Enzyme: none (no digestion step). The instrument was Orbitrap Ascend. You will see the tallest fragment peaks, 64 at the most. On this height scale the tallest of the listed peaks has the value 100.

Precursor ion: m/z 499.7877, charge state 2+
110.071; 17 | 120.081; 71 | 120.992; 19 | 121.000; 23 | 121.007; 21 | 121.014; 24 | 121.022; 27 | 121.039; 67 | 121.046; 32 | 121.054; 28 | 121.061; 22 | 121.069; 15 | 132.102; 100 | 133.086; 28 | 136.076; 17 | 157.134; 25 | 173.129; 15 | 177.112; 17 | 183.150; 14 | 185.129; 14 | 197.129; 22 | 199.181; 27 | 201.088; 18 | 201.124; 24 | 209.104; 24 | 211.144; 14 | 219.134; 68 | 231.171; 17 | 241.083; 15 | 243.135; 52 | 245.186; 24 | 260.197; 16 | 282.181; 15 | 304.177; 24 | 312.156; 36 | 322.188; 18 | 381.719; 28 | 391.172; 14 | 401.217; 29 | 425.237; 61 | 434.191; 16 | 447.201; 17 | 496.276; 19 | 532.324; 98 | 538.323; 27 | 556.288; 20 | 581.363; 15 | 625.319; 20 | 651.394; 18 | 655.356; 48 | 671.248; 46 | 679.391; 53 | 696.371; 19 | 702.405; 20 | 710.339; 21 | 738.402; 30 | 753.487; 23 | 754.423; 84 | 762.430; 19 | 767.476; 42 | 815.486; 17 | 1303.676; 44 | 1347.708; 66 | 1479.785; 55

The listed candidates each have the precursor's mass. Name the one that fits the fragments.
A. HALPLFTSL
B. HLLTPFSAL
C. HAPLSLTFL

A.

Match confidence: near certain
Peaks accounted for: Imm-H (110.07); Imm-F (120.08); y1 (132.10); y2-H2O (201.12); b2 (209.10); y2 (219.13); internal-ALP (282.18); b3-H2O (304.18); b3 (322.19); b7-H2O++ (381.72); b8-H2O++ (425.24); b5 (532.32); a6 (651.39); b6 (679.39); b7-H2O (762.43)